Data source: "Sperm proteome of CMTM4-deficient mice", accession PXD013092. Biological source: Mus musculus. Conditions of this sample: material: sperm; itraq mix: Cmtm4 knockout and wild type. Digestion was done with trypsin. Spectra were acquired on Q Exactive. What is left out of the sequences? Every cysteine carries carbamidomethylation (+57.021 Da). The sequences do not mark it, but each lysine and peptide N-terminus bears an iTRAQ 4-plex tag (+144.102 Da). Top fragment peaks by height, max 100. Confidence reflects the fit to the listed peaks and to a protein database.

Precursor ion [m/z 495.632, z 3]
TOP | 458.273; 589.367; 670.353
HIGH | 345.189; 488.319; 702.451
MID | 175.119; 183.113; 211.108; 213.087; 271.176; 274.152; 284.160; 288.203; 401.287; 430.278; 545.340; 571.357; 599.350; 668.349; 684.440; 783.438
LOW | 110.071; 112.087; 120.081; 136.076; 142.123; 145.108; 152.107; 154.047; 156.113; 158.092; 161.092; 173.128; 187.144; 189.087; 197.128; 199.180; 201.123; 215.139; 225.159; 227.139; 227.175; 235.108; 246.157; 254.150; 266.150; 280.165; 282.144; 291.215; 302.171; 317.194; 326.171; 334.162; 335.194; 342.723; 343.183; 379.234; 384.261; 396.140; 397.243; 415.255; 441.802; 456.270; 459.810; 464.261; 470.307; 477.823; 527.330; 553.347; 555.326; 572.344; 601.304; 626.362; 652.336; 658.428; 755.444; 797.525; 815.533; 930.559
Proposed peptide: EALPDILTSIIR (prob. 99%)
Modifications: only the fixed ones
Elemental formula: C64[13C]3H117N16[15N]O20
Explained intensity: 88%
Cleavages seen: 11 of 11
Source protein: Lon protease homolog 2, peroxisomal (Lonp2, Q9DBN5)
Residues: 181-192
Stretches of unproven order: none
Ions assigned: 175.119 -> y1, 288.203 -> y2, 401.287 -> y3, 488.319 -> y4, 589.367 -> y5, 702.451 -> y6, 815.533 -> y7, 930.559 -> y8, 274.152 -> b1, 345.189 -> b2, 458.273 -> b3, 555.326 -> b4, 670.353 -> b5, 783.438 -> b6, 158.092 -> y1-NH3, 271.176 -> y2-NH3, 384.261 -> y3-NH3, 470.307 -> y4-H2O, 571.357 -> y5-H2O, 572.344 -> y5-NH3, 684.440 -> y6-H2O, 342.723 -> y6-H2O²⁺, 797.525 -> y7-H2O, 652.336 -> b5-H2O, 246.157 -> a1, 317.194 -> a2, 430.278 -> a3, 527.330 -> a4, 755.444 -> a6, 161.092 -> internal TS-CO, 173.128 -> internal SI-CO, 183.113 -> internal SI-H2O, 187.144 -> internal LT-CO, 189.087 -> internal TS, 197.128 -> internal LT-H2O, 199.180 -> internal IL-CO, 201.123 -> internal SI, 213.087 -> internal PD, 215.139 -> internal LT, 227.175 -> internal IL, 284.160 -> internal LTS-H2O, 302.171 -> internal LTS, 326.171 -> internal LPD, 415.255 -> internal ILTS, 112.087 -> immonium R-NH3, 145.108 -> tag ion